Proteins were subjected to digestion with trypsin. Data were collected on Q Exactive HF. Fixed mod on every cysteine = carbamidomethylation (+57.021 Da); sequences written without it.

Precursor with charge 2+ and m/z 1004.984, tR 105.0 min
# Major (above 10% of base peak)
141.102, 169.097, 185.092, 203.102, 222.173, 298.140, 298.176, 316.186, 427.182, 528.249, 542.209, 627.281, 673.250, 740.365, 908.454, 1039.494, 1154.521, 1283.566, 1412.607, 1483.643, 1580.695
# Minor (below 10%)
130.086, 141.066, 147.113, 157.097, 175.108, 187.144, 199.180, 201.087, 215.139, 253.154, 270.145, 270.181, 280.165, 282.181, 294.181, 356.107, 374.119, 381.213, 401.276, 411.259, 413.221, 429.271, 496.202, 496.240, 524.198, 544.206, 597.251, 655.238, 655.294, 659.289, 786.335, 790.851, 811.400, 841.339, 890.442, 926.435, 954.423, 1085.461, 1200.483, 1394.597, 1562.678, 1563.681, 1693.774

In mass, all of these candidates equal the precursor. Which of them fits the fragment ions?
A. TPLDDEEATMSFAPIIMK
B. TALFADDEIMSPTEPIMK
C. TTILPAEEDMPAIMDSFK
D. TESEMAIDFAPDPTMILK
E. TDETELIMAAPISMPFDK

Choose C, TTILPAEEDMPAIMDSFK.

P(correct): 99%
Peaks accounted for: 147.11 is y1, 294.18 is y2, 381.21 is y3, 496.24 is y4, 627.28 is y5, 740.37 is y6, 811.40 is y7, 908.45 is y8, 1039.49 is y9, 1154.52 is y10, 1283.57 is y11, 1412.61 is y12, 1483.64 is y13, 1580.70 is y14, 790.85 is y14^2, 1693.77 is y15, 203.10 is b2, 316.19 is b3, 429.27 is b4, 130.09 is y1-NH3, 890.44 is y8-H2O, 1394.60 is y12-H2O, 1562.68 is y14-H2O, 1563.68 is y14-NH3, 185.09 is b2-H2O, 298.18 is b3-H2O, 411.26 is b4-H2O, 175.11 is a2, 401.28 is a4, 141.10 is int. PA-CO, 169.10 is int. PA, 187.14 is int. TI-CO, 201.09 is int. AE, 215.14 is int. TI, 282.18 is int. LPA, 298.14 is int. PAE, 356.11 is int. EED-H2O, 374.12 is int. EED, 413.22 is int. MPAI, 427.18 is int. PAEE, 528.25 is int. PAIMD, 542.21 is int. PAEED, 673.25 is int. PAEEDM